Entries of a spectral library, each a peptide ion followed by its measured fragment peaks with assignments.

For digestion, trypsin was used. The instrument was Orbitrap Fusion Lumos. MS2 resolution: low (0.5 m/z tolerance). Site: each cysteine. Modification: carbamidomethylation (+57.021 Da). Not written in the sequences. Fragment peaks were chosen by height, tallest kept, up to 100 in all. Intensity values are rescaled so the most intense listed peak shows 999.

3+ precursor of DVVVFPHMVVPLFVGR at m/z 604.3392
169.1 (25)
171.2 (32)
183.2 (22)
187.2 (408) a_2+
188.0 (24)
199.2 (53)
207.1 (18)
215.1 (269) b_2+
232.2 (29) y_2+
235.2 (121)
245.1 (22)
269.1 (43)
301.3 (27)
314.1 (132) b_3+
331.4 (25)
344.7 (129) y_6++
345.4 (32)
366.2 (31)
368.4 (32)
372.2 (22)
382.2 (37)
391.0 (34)
393.1 (39)
413.4 (36) b_4+
427.4 (23)
441.1 (22)
443.3 (26)
447.7 (24)
454.5 (19)
463.5 (20)
465.4 (79)
467.2 (26)
476.1 (27)
478.3 (105) y_4+
481.3 (19)
482.7 (21)
490.2 (20)
491.3 (36)
496.5 (31)
498.6 (25)
506.2 (21)
513.3 (24)
523.2 (19)
542.1 (25)
546.8 (28)
548.5 (19)
552.5 (47)
553.3 (24)
563.5 (27)
564.3 (93)
568.3 (32)
569.2 (51)
573.5 (28)
578.0 (625) y_10++
583.0 (117)
586.3 (139)
587.3 (44)
591.4 (71) y_5+
593.3 (24)
595.7 (30)
612.3 (70)
613.2 (32)
617.8 (79)
626.6 (999) y_11++
655.6 (19)
671.4 (35) y_6-NH3+
683.4 (108)
688.5 (638) y_6+
693.6 (23)
700.2 (324) y_12++
711.4 (163)
724.4 (19)
740.0 (36)
749.7 (350) y_13++
763.5 (20)
769.4 (19)
774.6 (19)
787.5 (285) y_7+
790.8 (21)
799.2 (840) y_14++
810.5 (152)
812.4 (31)
824.3 (31)
837.4 (24)
851.1 (19)
886.6 (449) y_8+
894.2 (22)
895.4 (38)
908.6 (38)
909.6 (105)
925.6 (28) b_8+
1017.7 (574) y_9+
1018.6 (40) y_9+ 13C
1024.6 (62) b_9+
1123.7 (85) b_10+
1154.7 (184) y_10+
1167.7 (19)
1251.7 (238) y_11+
1253.8 (20)
1399.0 (33) y_12+
Confidence in the match: 0.99

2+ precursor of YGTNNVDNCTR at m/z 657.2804
175.2 (25) y_1+
216.3 (23)
221.0 (65)
273.2 (25)
276.2 (51) y_2+
322.3 (35) b_3+
330.1 (24)
373.2 (20)
380.2 (25)
391.2 (31)
401.3 (20)
418.2 (38)
419.1 (22)
436.3 (118) b_4+ or y_3+
440.2 (20)
469.2 (44)
470.2 (23)
471.2 (32)
480.0 (25)
487.2 (54)
488.3 (86)
490.5 (21)
491.7 (26)
493.4 (27)
494.4 (22)
497.3 (22)
498.3 (42)
505.3 (56)
509.0 (24)
511.5 (32)
515.3 (57)
516.3 (75)
518.5 (21)
521.4 (33)
524.4 (21)
527.4 (24)
529.5 (47)
530.3 (32)
532.4 (30)
533.3 (151) b_5-NH3+ or y_4-NH3+
538.1 (58)
539.0 (27)
541.4 (28)
547.5 (54)
550.3 (303) y_4+ or b_5+
555.6 (26)
558.5 (60)
561.5 (35)
567.0 (123) y_10-H2O++
569.4 (60)
570.4 (37)
575.9 (38)
578.1 (27)
580.9 (27)
583.5 (23)
584.4 (56)
586.3 (28)
587.3 (59)
589.4 (23)
591.2 (83)
592.1 (30)
594.9 (29)
597.1 (38)
599.5 (23)
604.3 (81)
608.5 (32)
613.4 (42)
617.2 (71)
621.4 (25)
622.7 (67)
626.2 (54)
629.6 (25)
630.5 (40)
631.3 (45) b_6-H2O+
632.2 (78)
639.5 (210)
640.5 (479)
648.5 (268) prec-H2O++
649.2 (63)
665.3 (999) y_5+
675.3 (49)
746.4 (33)
764.4 (467) y_6+
772.5 (22)
774.4 (39)
811.6 (27)
820.7 (69)
844.3 (29)
861.4 (74)
878.4 (429) y_7+
888.4 (21)
958.4 (31)
975.5 (97) y_8-NH3+
992.4 (356) y_8+
1003.5 (33)
1076.5 (37) y_9-NH3+
1093.5 (135) y_9+
1133.6 (69)
1150.6 (241) y_10+
1161.5 (34)
Confidence in the match: 0.99

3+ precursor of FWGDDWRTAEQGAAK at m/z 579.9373
159.1 (15) imm(W)
175.1 (84)
187.2 (15)
210.0 (21)
218.1 (40) y_2+
289.2 (28) y_3+
306.2 (95) a_2+
317.2 (57)
334.2 (43) b_2+
346.2 (15)
428.3 (21)
432.3 (27)
446.2 (36)
457.3 (17)
466.4 (15)
474.3 (32) y_5+
516.2 (21)
517.2 (11)
525.5 (24)
536.4 (12)
544.0 (12)
545.3 (57)
550.4 (15)
552.4 (10)
559.5 (227) y_10++ or b_9-H2O++
562.4 (17)
563.3 (28)
572.0 (38)
585.5 (13)
594.4 (12)
603.5 (11)
616.5 (182) y_11++
630.1 (15)
674.5 (49)
694.2 (29)
703.1 (999) y_13++
715.5 (94)
722.9 (15)
728.4 (19)
775.4 (20) y_8+
787.7 (30)
796.1 (411) y_14++
844.5 (210)
848.5 (15)
900.4 (14)
914.5 (11)
931.5 (32) y_9+
943.6 (52)
971.5 (16)
1000.7 (29)
1059.6 (22)
1116.5 (11)
1117.6 (28) y_10+
1159.6 (13)
1187.6 (50)
1230.7 (14)
1258.6 (60)
1276.6 (14)
1373.8 (11)
1444.7 (14)
Confidence in the match: 0.99

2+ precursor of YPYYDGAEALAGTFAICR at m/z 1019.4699
233.3 (200) a_2+
261.0 (284) b_2+
424.2 (208) b_3+
539.2 (264)
559.1 (182)
587.4 (216) b_4+
656.4 (154)
668.3 (172)
673.1 (165)
676.9 (132)
694.4 (137)
698.1 (177)
702.3 (209) b_5+
731.6 (126)
734.5 (203)
737.6 (186)
745.5 (214)
747.6 (151)
751.2 (169)
757.2 (148)
759.5 (175) b_6+
762.9 (146)
765.2 (234)
767.6 (214) y_6+
769.6 (136)
771.4 (208)
783.3 (291)
785.3 (178)
790.1 (209)
795.3 (229)
797.2 (182)
800.5 (288)
803.6 (359)
805.9 (268)
811.3 (255)
813.1 (132)
815.4 (212)
824.3 (568) y_7+
828.0 (254)
835.5 (168)
838.3 (356)
840.5 (169)
849.6 (237)
851.2 (212)
855.5 (277)
860.4 (147)
863.0 (168)
867.4 (336)
869.6 (133)
876.3 (295)
878.5 (366) y_8-NH3+
881.5 (184)
885.8 (325)
889.6 (185) y_16++
892.5 (237)
895.4 (980) y_8+
900.4 (354)
902.5 (173)
904.6 (266)
907.7 (224)
918.0 (367)
921.1 (213)
923.6 (280)
928.1 (241)
930.2 (434)
939.5 (210)
940.8 (274)
950.5 (271)
953.3 (141)
959.6 (274) b_8+
963.6 (225)
966.0 (300)
968.4 (174)
971.4 (199)
976.2 (227)
980.3 (281)
983.1 (152)
997.2 (209)
999.5 (187)
1001.3 (314)
1008.6 (491) y_9+
1011.1 (209)
1030.4 (148) b_9+
1054.7 (135)
1079.6 (691) y_10+
1085.7 (129)
1091.5 (158)
1113.4 (130)
1128.6 (141)
1142.7 (169)
1157.7 (130)
1172.7 (153)
1190.7 (164)
1208.6 (703) y_11+
1279.8 (355) y_12+
1285.2 (129)
1336.7 (999) y_13+
1451.8 (976) y_14+
1614.9 (933) y_15+
1778.0 (565) y_16+
Confidence in the match: 0.99